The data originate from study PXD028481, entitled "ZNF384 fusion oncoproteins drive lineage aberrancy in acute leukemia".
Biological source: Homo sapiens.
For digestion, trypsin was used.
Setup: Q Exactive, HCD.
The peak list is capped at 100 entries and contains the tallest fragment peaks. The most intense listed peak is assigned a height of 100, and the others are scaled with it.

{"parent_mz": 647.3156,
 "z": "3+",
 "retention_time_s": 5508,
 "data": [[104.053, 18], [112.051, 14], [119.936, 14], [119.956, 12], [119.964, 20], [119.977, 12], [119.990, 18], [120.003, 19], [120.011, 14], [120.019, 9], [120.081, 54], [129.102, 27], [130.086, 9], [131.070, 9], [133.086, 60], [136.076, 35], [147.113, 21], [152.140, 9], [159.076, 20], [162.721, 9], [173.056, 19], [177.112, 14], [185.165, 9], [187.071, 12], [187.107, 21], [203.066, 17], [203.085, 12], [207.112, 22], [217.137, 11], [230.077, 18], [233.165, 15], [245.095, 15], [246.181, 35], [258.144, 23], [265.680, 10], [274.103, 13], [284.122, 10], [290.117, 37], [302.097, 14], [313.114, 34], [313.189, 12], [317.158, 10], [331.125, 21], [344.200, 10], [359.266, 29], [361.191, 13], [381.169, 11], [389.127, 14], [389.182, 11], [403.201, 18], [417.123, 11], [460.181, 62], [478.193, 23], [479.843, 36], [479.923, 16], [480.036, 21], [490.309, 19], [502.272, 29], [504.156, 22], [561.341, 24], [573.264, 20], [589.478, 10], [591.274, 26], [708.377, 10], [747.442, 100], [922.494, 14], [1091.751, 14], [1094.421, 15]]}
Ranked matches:
#1 DGGTFISDADDVVSAMIVK | 0.99
Modifications: none; Chemical formula: C83H134N20O31S; Backbone bonds with an ion: 12 of 18; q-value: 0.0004; Precursor neutral mass: 1938.925 Da; Order not fixed by the main ion series: D1-G2, S7-D11, V13-S14
Fragment ions: 147.113: y1, 246.181: y2, 359.266: y3, 490.309: y4, 561.341: y5, 747.442: y7, 173.056: b2, 230.077: b3, 331.125: b4, 478.193: b5, 591.274: b6, 1094.421: b11, 129.102: y1-H2O, 130.086: y1-NH3, 313.114: b4-H2O, 460.181: b5-H2O, 573.264: b6-H2O, 258.144: int VSA, 274.103: int SDA, 290.117: int SAM, 302.097: int DAD, 344.200: int MIV, 389.127: int SDAD, 389.182: int VSAM, 403.201: int SAMI, 417.123: int DADD, 104.053: immonium M, 120.081: immonium F